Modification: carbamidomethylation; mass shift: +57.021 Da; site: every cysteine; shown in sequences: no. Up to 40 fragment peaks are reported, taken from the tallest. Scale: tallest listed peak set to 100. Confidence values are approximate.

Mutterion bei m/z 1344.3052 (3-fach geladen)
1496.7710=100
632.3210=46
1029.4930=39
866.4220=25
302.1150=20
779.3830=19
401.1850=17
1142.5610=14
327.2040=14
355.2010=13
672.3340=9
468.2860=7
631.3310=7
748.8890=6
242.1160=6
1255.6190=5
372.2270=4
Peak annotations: 1496.7710 = y13; 632.3210 = y5; 1029.4930 = y8; 866.4220 = y7; 302.1150 = b2; 779.3830 = y6; 401.1850 = b3; 1142.5610 = y9; 355.2010 = internal-PSGL; 672.3340 = b6; 468.2860 = internal-PSGLI; 748.8890 = y13++; 242.1160 = internal-PSG
Interpretation: DWVLGTPEGTFVSMGVYSDGSYSVPSGLIYSFPVTCR (confidence 90%)
Mods: only the fixed ones; Monoisotopic mass: 4029.8805 Da; Intensity explained: 91%; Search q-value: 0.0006; Precursor neutral mass: 4029.894 Da; Stretches of unproven order: D1-W2, L4-T6, P7-V24, P25-L28, P33-R37

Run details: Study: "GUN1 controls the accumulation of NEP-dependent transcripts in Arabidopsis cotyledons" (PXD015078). In terms of species, the sample is from Arabidopsis thaliana. Enzymatic digestion was performed using trypsin. Acquisition was done on Q Exactive.